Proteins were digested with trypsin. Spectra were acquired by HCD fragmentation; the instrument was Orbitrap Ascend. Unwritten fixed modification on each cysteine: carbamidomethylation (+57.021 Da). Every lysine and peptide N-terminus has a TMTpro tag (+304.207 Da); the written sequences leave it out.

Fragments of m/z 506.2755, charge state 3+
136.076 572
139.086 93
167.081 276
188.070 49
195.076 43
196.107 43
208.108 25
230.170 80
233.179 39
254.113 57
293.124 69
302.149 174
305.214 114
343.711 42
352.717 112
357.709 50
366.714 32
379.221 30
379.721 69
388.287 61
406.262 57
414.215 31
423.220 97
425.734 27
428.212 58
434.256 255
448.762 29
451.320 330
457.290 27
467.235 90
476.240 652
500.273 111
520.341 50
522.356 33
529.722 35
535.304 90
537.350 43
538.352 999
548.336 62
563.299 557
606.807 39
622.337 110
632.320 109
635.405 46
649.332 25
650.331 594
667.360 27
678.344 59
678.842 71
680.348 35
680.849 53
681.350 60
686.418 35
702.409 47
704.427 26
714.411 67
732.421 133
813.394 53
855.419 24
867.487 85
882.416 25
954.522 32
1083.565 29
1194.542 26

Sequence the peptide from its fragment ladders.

The precursor ion at m/z 506.2755 carries charge 3+, so its neutral mass is 1515.805 Da.

y ions, from the C-terminus, starting at water plus a proton (19.018):
y1 451.320: +432.302 = K(+304.21)
y2 538.352: +87.032 = S
y3 635.405: +97.053 = P
y4 704.427: +69.022 = S(-18.01)
y5 867.487: +163.060 = Y
y6 954.522: +87.035 = S
y7 1083.565: +129.043 = E
Whole peptide (MH+) minus the last y ion: 433.25 = E with the terminal +304.21

From the N-terminus, the b series, with one proton (1.007) as its origin:
b1 434.256: +433.249 = E with the terminal +304.21
b2 563.299: +129.043 = E
b3 650.331: +87.032 = S
b4 813.394: +163.063 = Y
b5 882.416: +69.022 = S(-18.01)
Whole peptide (MH+, less water) minus the last b ion: 616.39 = residues left unassigned

The matched peptide reads EESYS(-h2o)PSK and has a calculated mass of 1515.807 Da.

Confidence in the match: 90%
Fragment ions: y1 +K 451.320, y2 +S 538.352, y3 +P 635.405, y4 +S(-h2o) 704.427, y4^2 352.717, y5 +Y 867.487, y6 +S 954.522, y7 +E 1083.565, b1 +E 434.256, b2 +E 563.299, b3 +S 650.331, b4 +Y 813.394, b5 +S(-h2o) 882.416, y2-H2O 520.341, y4-H2O 686.418, y4-H2O^2 343.711, y5-NH3^2 425.734, b3-H2O 632.320, a1 406.262, a2 535.304, a3 622.337, p-H2O^3 500.273, S(-h2o)P-CO internal 139.086, S(-h2o)P internal 167.081, S(-h2o)PS internal 254.113, Imm-Y 136.076, tag ion 305.214